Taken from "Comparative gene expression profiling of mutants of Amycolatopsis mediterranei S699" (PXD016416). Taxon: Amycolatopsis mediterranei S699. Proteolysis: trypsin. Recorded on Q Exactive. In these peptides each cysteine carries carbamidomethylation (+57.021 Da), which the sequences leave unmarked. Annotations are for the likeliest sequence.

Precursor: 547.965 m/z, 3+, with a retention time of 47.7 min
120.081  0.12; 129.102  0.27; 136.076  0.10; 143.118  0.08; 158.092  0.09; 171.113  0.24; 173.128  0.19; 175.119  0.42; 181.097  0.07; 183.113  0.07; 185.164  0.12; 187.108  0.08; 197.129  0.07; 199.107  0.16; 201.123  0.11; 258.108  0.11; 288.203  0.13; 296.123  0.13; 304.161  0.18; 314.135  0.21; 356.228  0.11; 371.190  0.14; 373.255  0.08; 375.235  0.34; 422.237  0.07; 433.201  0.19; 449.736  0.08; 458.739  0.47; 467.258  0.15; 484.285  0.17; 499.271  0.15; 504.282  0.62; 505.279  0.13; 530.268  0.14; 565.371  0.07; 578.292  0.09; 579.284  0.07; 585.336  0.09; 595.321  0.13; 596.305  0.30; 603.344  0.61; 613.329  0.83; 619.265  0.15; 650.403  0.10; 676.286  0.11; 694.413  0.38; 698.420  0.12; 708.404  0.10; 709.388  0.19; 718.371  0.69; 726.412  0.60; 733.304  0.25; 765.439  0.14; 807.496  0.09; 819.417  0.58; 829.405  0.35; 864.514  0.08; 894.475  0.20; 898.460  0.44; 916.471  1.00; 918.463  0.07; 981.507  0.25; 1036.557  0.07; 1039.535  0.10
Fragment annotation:
175.119	y1 +R
288.203	y2 +L
375.235	y3 +S
603.344	y5 +VE
718.371	y6 +D
819.417	y7 +T
916.471	y8 +P
458.739	y8²⁺
356.228	b3 +KNL
484.285	b4 +Q
613.329	b5 +E
726.412	b6 +L
1039.535	b9 +PTD
158.092	y1-NH3
585.336	y5-H2O
898.460	y8-H2O
449.736	y8-H2O²⁺
467.258	b4-NH3
595.321	b5-H2O
596.305	b5-NH3
708.404	b6-H2O
709.388	b6-NH3
698.420	a6
171.113	internal-PT-CO
173.128	internal-SL-CO
181.097	internal-PT-H2O
183.113	internal-SL-H2O
199.107	internal-PT
201.123	internal-SL
258.108	internal-QE
296.123	internal-PTD-H2O
314.135	internal-PTD
371.190	internal-LQE
Sequence: KNLQELPTDVESLR, 99%
Theoretical neutral mass: 1640.8733 Da | Explained intensity: 65% | Residues the ladder does not order: K1-L3, V10-E11